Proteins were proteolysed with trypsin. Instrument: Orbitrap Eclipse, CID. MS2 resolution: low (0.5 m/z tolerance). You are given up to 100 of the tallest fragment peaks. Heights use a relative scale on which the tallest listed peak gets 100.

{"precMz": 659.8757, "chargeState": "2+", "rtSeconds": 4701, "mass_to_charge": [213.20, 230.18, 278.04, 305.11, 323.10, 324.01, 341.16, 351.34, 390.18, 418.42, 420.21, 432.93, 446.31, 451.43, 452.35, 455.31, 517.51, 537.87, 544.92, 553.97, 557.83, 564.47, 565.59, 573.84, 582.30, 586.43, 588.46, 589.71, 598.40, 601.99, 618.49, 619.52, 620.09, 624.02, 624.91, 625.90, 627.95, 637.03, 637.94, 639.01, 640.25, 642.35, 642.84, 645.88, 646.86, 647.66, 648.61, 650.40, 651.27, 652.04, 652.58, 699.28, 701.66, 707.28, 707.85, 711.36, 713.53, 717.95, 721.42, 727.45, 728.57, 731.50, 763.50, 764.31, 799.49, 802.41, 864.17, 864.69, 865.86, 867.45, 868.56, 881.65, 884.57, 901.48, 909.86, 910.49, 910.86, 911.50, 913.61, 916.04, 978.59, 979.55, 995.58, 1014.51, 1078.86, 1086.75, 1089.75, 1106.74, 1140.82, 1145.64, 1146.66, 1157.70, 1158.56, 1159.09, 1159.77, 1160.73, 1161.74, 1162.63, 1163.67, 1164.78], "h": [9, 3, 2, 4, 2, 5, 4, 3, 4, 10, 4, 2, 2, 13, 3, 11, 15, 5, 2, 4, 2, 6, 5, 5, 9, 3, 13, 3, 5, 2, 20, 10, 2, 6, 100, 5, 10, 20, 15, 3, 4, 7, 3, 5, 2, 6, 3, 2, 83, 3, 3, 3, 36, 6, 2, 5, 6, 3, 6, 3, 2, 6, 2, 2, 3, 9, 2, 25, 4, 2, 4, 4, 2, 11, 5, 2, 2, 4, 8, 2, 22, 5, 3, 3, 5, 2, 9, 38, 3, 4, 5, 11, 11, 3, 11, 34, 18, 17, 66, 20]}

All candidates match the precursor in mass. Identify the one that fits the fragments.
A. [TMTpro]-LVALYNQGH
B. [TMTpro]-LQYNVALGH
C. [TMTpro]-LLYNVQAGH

Select A ([TMTpro]-LVALYNQGH).

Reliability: 99%
Annotation:
| m/z | ion |
|---|---|
| 651.27 | parent-H2O++ |
| 1163.67 | b_8 |
| 1106.74 | b_7 |
| 701.66 | b_4 |
| 864.69 | b_5 |
| 978.59 | b_6 |
| 618.49 | y_5 |
| 1164.78 | b_8 iso1 |
| 517.51 | b_2 |
| 451.43 | y_8++ |
| 588.46 | b_3 |
| 901.48 | y_8 |
| 455.31 | y_4 |
| 418.42 | b_1 |
| 619.52 | y_5 iso1 |
| 802.41 | y_7 |
| 213.20 | y_2 |
| 1089.75 | b_7-NH3 |
| 731.50 | y_6 |
| 1146.66 | b_8-NH3 |
| 979.55 | b_6 iso1 |
| 865.86 | b_5 iso1 |
| 341.16 | y_3 |
| 884.57 | y_8-NH3 |